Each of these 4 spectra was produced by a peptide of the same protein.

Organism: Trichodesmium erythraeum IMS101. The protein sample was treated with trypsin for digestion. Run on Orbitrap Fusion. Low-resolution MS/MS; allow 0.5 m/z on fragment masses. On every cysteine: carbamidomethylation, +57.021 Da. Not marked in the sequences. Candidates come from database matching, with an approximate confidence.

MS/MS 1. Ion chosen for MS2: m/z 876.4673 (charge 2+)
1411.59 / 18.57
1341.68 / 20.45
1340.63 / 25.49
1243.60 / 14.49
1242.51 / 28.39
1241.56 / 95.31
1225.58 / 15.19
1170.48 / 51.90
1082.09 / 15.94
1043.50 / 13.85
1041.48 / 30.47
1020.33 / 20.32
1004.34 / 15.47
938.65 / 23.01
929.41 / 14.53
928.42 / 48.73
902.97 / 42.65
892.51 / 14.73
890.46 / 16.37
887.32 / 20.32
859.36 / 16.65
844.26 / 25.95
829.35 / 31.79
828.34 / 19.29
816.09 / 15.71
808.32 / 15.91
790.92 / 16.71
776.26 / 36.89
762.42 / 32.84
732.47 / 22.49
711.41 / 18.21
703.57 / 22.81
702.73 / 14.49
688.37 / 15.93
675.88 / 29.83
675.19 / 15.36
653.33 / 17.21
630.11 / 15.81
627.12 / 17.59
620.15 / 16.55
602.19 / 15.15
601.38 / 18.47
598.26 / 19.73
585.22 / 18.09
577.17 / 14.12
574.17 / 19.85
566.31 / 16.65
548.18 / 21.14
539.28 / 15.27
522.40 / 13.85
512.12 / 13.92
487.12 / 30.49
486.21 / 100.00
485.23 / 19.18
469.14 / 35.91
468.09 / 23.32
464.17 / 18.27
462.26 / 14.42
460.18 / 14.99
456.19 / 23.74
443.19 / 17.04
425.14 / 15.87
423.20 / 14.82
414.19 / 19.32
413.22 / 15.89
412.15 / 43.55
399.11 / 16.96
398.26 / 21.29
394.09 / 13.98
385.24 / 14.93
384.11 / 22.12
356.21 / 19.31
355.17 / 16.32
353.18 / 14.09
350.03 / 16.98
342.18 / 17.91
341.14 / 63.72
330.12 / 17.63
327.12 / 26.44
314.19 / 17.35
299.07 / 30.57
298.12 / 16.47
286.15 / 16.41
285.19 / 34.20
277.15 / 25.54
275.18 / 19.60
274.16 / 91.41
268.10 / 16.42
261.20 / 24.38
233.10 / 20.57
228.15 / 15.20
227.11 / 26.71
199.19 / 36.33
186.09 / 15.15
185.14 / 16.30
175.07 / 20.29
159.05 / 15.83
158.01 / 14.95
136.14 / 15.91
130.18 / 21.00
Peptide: LINAVAEIVNNDPDVR
Confidence: 0.99
Marked peaks:
486.21,y4
1241.56,y11
274.16,y2
341.14,b3
1170.48,y10
928.42,y8
412.15,b4
199.19,a2
469.14,y4-NH3
829.35,y7
487.12,y4+i
1041.48,y9
1242.51,y11+i
227.11,b2
1340.63,y12
1341.68,y12+i
175.07,y1
1411.59,y13
601.38,y5
711.41,b7
413.22,b4+i
158.01,y1-NH3
929.41,y8+i

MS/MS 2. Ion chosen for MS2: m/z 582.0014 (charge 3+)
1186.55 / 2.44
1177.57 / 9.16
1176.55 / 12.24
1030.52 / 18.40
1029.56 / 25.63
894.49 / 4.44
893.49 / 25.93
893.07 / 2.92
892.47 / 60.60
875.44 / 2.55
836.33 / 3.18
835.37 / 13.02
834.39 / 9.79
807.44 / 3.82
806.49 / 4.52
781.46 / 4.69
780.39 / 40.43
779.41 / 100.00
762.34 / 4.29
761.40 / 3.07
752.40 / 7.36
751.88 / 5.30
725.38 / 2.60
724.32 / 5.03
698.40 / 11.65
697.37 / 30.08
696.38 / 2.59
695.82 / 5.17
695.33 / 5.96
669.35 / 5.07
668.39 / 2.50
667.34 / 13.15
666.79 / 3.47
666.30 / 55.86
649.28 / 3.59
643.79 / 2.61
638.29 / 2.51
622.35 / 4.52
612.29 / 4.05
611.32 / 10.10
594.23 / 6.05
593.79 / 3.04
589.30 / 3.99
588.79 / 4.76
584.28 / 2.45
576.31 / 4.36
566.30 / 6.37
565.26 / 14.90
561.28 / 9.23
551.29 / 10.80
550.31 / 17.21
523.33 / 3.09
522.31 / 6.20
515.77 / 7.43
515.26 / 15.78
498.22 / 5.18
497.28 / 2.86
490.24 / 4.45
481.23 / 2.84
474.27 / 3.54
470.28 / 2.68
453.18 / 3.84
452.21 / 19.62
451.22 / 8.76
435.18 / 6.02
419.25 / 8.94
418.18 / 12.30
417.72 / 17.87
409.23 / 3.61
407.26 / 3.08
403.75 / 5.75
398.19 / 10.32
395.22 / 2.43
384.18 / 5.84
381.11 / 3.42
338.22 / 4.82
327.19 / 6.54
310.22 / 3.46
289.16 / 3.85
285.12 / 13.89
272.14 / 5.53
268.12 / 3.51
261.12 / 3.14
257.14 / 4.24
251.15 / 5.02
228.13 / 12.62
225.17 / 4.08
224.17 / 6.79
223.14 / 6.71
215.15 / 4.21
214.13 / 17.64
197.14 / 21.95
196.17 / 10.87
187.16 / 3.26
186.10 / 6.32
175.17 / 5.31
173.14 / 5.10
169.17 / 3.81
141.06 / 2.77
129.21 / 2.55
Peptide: QLLNVFHIITLYNR
Confidence: 0.99
Marked peaks:
779.41,y6
892.47,y7
666.30,y5
780.39,y6+i
697.37,b6-H2O
1029.56,y8
452.21,y3
1030.52,y8+i
417.72,b7-H2O(2+)
214.13,a2
550.31,b5-H2O
515.26,y8(2+)
565.26,y4
835.37,b7-NH3
1176.55,y9
834.39,b7-H2O
1177.57,y9+i
451.22,b4-H2O
327.19,a3
566.30,y4+i
435.18,y3-NH3
695.33,y11(2+)
272.14,y2-NH3
175.17,y1
751.88,y12(2+)
588.79,y9(2+)
762.34,y6-NH3
289.16,y2
453.18,y3+i
649.28,y5-NH3
836.33,b7-NH3+i
761.40,y6-H2O

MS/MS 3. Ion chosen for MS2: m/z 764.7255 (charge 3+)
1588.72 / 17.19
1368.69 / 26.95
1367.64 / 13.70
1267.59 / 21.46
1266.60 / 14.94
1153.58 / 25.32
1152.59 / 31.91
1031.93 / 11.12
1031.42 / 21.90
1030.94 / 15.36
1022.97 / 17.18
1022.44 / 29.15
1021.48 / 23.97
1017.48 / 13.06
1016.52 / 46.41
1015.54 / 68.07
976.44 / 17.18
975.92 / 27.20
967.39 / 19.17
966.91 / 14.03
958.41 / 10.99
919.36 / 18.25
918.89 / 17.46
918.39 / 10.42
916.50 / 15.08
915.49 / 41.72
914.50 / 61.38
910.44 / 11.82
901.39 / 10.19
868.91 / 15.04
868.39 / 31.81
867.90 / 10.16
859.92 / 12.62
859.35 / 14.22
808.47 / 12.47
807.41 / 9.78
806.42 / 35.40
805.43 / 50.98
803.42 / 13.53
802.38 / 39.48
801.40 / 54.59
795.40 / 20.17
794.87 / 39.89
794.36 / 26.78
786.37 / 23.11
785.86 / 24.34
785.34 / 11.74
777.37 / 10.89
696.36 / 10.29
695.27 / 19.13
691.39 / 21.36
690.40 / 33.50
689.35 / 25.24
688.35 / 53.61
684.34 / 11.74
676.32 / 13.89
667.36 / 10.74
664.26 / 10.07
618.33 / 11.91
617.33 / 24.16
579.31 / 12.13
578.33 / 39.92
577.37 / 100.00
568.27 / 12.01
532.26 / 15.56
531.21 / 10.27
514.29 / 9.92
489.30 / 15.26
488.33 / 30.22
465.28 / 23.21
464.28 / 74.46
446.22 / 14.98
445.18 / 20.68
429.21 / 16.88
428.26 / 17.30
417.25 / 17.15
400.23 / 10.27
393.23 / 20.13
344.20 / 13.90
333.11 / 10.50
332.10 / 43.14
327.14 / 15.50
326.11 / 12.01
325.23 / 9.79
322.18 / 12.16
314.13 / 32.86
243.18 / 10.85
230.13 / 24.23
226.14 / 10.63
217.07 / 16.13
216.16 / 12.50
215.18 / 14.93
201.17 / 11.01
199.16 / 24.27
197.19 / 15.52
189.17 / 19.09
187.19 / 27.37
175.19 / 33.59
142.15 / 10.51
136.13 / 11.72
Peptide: ITQNTFGYTNHTLLAEALER
Confidence: 0.99
Marked peaks:
1015.54,y9
914.50,y8
801.40,y7
688.35,y6
1016.52,y9+i
915.49,y8+i
794.87,y14(2+)
175.19,y1
1152.59,y10
868.39,y15(2+)
488.33,y4
187.19,a2
975.92,y17(2+)
1153.58,y10+i
689.35,y6+i
617.33,y5
918.89,y16(2+)
417.25,y3
1266.60,y11
215.18,b2
1367.64,y12
326.11,b3-NH3
618.33,y5+i
684.34,y12(2+)
136.13,imm. Y
400.23,y3-NH3

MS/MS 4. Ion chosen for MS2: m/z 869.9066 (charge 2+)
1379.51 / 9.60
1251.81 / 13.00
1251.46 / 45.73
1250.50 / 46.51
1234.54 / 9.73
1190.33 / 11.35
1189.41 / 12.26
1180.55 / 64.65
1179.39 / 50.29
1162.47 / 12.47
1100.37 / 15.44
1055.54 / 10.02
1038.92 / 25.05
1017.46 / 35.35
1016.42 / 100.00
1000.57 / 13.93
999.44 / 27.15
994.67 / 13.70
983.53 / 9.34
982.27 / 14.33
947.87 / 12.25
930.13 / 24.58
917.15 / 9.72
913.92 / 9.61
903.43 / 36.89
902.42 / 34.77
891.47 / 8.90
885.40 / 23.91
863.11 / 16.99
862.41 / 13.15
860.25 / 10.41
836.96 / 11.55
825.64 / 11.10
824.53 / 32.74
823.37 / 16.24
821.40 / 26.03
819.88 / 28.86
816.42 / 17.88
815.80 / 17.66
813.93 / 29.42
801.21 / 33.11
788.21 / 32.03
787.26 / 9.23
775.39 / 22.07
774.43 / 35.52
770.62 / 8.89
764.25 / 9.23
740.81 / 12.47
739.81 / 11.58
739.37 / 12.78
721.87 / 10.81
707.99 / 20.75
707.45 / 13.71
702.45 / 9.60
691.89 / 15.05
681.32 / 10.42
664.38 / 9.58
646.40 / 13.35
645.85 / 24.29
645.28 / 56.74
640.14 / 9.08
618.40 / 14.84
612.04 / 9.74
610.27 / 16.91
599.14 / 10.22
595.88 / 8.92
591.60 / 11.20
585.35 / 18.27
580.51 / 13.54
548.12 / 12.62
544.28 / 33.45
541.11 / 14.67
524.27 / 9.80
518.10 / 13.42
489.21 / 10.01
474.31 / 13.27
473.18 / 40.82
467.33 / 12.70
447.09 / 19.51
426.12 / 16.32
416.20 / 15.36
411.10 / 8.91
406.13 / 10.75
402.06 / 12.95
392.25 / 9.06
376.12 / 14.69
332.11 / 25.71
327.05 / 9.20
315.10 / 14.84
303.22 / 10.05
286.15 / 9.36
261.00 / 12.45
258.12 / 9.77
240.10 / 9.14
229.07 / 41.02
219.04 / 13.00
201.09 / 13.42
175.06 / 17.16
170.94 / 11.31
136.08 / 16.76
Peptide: IDMEAYNQETAGLQR
Confidence: 0.99
Marked peaks:
1016.42,y9
645.28,y6
1179.39,y10
1250.50,y11
1251.46,y11+i
229.07,b2
473.18,y4
774.43,y7
1017.46,y9+i
902.42,y8
544.28,y5
999.44,y9-NH3
332.11,a3
885.40,y8-NH3
775.39,y7+i
175.06,y1
136.08,imm. Y
416.20,y3
1000.57,y9-NH3+i
201.09,a2
474.31,y4+i
1162.47,y10-NH3
303.22,y2
489.21,b4
1379.51,y12

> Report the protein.
Alpha-1,4 glucan phosphorylase (Tery_0218, Q119W7).

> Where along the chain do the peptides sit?
ITQNTFGYTNHTLLAEALER (367-386), QLLNVFHIITLYNR (576-589), LINAVAEIVNNDPDVR (622-637), IDMEAYNQETAGLQR (832-846).

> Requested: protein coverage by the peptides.
Residue count: 65 covered of 850 total (8%).